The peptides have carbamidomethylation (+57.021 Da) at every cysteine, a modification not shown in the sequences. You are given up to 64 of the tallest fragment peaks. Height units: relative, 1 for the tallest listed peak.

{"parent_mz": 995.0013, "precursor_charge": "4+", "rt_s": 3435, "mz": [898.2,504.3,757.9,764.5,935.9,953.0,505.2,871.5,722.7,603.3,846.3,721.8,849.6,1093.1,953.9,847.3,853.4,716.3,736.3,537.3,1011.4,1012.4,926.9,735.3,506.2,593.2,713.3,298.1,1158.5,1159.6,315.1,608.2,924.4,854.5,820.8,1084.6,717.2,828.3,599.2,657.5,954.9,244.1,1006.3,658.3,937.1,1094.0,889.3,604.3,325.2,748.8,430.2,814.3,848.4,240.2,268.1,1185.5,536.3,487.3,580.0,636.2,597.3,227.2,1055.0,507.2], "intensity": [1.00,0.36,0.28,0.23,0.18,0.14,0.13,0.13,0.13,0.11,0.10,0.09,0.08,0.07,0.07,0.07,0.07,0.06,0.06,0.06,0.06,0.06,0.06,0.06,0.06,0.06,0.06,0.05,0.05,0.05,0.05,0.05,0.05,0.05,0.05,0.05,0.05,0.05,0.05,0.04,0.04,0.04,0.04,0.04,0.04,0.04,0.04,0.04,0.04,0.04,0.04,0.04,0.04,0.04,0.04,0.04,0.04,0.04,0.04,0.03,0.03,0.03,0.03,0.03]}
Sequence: VNEHQHTPEIEQALNEWQPGLGPITFSAHLVPMTR - 99%
Calculated monoisotopic mass: 3975.9690 Da; Share of listed intensity explained: 35%; Stretches of unproven order: V1-Q5, H6-T7, P8-I10, E11-Q12, A13-E16, W17-T25, P32-R35
Ions assigned:
| m/z | ion |
|---|---|
| 315.1 | a3 |
| 325.2 | b3-H2O |
| 504.3 | y4 |
| 505.2 | y4 M+1 |
| 603.3 | y5 |
| 604.3 | y5 M+1 |
| 608.2 | b5 |
| 716.3 | y6 |
| 721.8 | b12²⁺ |
| 722.7 | b18-H2O³⁺ |
| 828.3 | b7-H2O |
| 846.3 | b7 |
| 847.3 | b7 M+1 |
| 853.4 | y7 |
| 854.5 | y7 M+1 |
| 924.4 | y8 |
| 935.9 | b16²⁺ |
| 953.0 | y18-NH3²⁺ or y18-H2O²⁺ |
| 1011.4 | y9 |
| 1158.5 | y10 |
| 1185.5 | b10 |

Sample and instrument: The sample analysed here came from Bacillus subtilis subsp. subtilis NCIB 3610 = ATCC 6051 = DSM 10. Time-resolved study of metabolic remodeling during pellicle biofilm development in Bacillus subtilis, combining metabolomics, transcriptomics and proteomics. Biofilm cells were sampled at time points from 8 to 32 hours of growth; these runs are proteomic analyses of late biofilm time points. Recorded for this sample: strain: NCIB 3610; material: pellicle biofilm cells; time: 28 h. enzyme=trypsin. Fragmentation by HCD. Fragment tolerance: 0.5 m/z.